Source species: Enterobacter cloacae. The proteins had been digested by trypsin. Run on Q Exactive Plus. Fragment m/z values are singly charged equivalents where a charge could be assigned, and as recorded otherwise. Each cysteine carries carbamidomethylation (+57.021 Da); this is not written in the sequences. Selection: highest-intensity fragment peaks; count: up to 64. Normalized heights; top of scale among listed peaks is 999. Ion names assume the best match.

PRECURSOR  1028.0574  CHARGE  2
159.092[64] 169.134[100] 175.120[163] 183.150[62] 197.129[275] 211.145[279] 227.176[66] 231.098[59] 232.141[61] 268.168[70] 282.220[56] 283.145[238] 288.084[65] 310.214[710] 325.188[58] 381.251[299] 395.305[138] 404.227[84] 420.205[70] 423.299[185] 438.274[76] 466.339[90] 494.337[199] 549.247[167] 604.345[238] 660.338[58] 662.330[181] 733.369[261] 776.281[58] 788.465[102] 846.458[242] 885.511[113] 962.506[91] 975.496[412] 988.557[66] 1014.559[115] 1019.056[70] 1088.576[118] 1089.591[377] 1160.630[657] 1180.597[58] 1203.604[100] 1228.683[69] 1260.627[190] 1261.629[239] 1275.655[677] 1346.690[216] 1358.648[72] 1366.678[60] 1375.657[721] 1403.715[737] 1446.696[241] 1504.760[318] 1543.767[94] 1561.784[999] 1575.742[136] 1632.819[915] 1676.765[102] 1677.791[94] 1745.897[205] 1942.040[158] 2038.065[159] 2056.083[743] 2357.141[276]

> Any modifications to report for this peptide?
Yes; deamidation on N10.

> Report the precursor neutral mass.
2054.100 Da; that is (m/z − 1.00728) times 2.

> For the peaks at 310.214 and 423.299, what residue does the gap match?
A residue mass of 113.084, that of leucine or isoleucine (L/I), matches the observed gap of 113.085.

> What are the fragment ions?
y1+ +R at 175.120, y3+ +TQ at 404.227, y5+ +SL at 604.345, y7+ +AI at 788.465, y9+ +AE at 988.557, y10+ +T at 1089.591, y11+ +A at 1160.630, y12+ +N(deam) at 1275.655, y13+ +A at 1346.690, y14+ +G at 1403.715, y15+ +T at 1504.760, y16+ +G at 1561.784, y17+ +A at 1632.819, y18+ +I at 1745.897, y20+ +PV at 1942.040, b2+ +IP at 211.145, b3+ +V at 310.214, b4+ +I at 423.299, b5+ +A at 494.337, y16-H2O+ at 1543.767, y20-H2O++ at 962.506, a2+ at 183.150, a3+ at 282.220, a4+ at 395.305, a5+ at 466.339, p-H2O++ at 1019.056, PV-CO internal at 169.134, PV internal at 197.129, PVIA internal at 381.251, PVIAG internal at 438.274

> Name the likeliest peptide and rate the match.
IPVIAGTGAN(deam)ATAEAISLTQR
Certainty: confident, 99%

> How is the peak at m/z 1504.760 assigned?
m/z 1504.760: y15+, the last 15 residues (TGANATAEAISLTQR), charge 1+.

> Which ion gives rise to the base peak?
The peak at m/z 1561.784 comes from y16+, that is, the last 16 residues (GTGANATAEAISLTQR), charge 1+.

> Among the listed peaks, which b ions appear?
b2, b3, b4 and b5.

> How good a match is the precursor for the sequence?
Theoretical m/z = 1028.0577, thus error = -0.3 ppm.